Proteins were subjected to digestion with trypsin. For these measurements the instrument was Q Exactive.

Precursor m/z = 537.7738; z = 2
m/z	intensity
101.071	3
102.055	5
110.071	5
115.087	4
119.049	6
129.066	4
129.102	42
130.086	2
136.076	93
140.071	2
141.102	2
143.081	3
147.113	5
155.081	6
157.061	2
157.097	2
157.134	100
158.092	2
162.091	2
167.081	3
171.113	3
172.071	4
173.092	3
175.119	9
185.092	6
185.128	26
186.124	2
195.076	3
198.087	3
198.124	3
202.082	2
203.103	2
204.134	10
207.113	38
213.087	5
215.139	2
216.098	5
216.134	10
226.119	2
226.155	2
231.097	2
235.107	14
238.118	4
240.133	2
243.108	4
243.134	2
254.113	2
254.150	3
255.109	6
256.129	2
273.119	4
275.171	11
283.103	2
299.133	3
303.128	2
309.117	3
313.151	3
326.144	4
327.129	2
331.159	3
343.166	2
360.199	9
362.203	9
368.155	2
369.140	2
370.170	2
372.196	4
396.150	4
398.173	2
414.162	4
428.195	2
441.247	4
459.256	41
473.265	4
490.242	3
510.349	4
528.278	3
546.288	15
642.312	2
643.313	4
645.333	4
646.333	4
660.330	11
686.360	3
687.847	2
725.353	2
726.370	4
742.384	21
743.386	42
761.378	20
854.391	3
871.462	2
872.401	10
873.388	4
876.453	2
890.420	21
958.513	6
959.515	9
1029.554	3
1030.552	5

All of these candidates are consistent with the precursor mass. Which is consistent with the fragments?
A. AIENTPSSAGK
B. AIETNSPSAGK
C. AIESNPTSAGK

Answer: B

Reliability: secure, 99%
Fragment annotation: 147.113 -> y1, 204.134 -> y2, 275.171 -> y3, 362.203 -> y4, 459.256 -> y5, 546.288 -> y6, 660.330 -> y7, 761.378 -> y8, 890.420 -> y9, 185.128 -> b2, 129.102 -> y1-H2O, 130.086 -> y1-NH3, 186.124 -> y2-H2O, 441.247 -> y5-H2O, 528.278 -> y6-H2O, 873.388 -> y9-NH3, 854.391 -> b9-NH3, 157.134 -> a2, 198.087 -> internal SAG-H2O, 216.098 -> internal SAG, 238.118 -> internal PSA-H2O, 256.129 -> internal PSA, 299.133 -> internal NSP, 303.128 -> internal TNS, 313.151 -> internal PSAG, 102.055 -> imm E